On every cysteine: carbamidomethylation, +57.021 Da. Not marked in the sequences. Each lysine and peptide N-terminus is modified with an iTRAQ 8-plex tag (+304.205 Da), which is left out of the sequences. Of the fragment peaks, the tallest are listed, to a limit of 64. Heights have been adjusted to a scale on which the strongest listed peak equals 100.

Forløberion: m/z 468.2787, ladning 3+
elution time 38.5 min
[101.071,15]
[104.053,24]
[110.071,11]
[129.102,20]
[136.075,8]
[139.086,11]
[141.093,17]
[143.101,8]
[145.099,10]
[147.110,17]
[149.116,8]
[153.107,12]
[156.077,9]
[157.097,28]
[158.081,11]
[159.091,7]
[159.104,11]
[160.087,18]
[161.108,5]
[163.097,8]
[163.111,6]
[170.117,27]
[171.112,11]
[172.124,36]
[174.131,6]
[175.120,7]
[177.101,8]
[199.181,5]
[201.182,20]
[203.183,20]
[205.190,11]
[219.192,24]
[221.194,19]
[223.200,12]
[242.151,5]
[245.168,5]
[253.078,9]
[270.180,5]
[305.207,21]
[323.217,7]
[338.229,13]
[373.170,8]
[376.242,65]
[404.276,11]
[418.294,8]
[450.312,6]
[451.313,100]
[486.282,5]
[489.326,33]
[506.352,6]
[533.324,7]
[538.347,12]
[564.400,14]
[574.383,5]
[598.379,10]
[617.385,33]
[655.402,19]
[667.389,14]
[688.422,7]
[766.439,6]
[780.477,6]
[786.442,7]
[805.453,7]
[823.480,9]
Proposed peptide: ALQMGFK (prob. 99%)
Mods: only the fixed ones
Chemical formula: C50[13C]14H107N15[15N]2O15S
Precursor mass error: -8.6 ppm
Share of listed intensity explained: 36%
Cleavages seen: 6 of 6
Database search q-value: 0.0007
From protein: N(4)-(beta-N-acetylglucosaminyl)-L-asparaginase (C7M84_012199, A0A423UA10)
Residues: 140-146
Taxon: Penaeus vannamei
Neutral mass: 1401.814 Da
Annotated peaks: 101.071: immonium Q, 104.053: immonium M, 305.207: intact tag, 376.242: b1, 451.313: y1, 489.326: b2, 598.379: y2, 617.385: b3, 655.402: y3, 786.442: y4, 805.453: b5

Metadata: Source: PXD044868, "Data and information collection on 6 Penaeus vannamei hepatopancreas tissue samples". Species: Penaeus vannamei. Peptides were generated by digestion with trypsin. The data come from Q Exactive HF.